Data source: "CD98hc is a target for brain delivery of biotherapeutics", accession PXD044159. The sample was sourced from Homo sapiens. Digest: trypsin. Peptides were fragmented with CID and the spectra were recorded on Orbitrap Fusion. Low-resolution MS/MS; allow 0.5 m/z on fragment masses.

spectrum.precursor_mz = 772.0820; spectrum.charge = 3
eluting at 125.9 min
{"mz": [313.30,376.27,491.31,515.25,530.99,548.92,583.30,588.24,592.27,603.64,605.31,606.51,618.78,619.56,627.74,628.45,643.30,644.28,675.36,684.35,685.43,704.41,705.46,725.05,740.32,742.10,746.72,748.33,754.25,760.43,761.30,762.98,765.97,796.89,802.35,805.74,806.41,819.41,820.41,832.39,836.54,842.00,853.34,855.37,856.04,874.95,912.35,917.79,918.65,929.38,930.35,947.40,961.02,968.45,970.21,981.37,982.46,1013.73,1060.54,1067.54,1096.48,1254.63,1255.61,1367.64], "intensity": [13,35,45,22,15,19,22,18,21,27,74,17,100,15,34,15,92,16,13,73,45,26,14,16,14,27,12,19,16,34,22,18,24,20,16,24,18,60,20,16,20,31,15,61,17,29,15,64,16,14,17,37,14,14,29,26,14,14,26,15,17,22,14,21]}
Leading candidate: (tmt)-GDIQPQLDSALQDVNDK(tmt) (secure, 99%)
Modifications: a TMT 6/10/11-plex tag on the N-terminus and a TMT 6/10/11-plex tag on K17 | Elemental formula: C93[13C]8H166N24[15N]2O35 | Precursor error: +1.0 ppm | Matched intensity: 65% | Bonds covered: 13 of 16 | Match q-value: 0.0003 | Species: Homo sapiens | Observed mass: 2313.224 Da | Residues whose order the peaks leave open: G1-I3, Q6-L7
Explained peaks: [(376.27, "y1"), (491.31, "y2"), (515.25, "b3"), (530.99, "y7(2+)"), (548.92, "b8(2+)"), (583.30, "b9-H2O(2+)"), (588.24, "y3-NH3"), (592.27, "b9(2+)"), (605.31, "y3"), (618.78, "b10-H2O(2+)"), (627.74, "b10(2+)"), (643.30, "b4"), (644.28, "b4+i"), (675.36, "b11-H2O(2+)"), (684.35, "b11(2+)"), (704.41, "y4"), (705.46, "y4+i"), (740.32, "b5"), (748.33, "b12(2+)"), (796.89, "b13-H2O(2+)"), (802.35, "y5-NH3"), (806.41, "b13(2+)"), (819.41, "y5"), (820.41, "y5+i"), (836.54, "y13(2+)"), (855.37, "b14(2+)"), (912.35, "b15(2+)"), (947.40, "y6"), (961.02, "b16-H2O(2+)"), (970.21, "b16(2+)"), (981.37, "b7"), (982.46, "b7+i"), (1060.54, "y7"), (1096.48, "b8"), (1254.63, "b10"), (1255.61, "b10+i"), (1367.64, "b11")]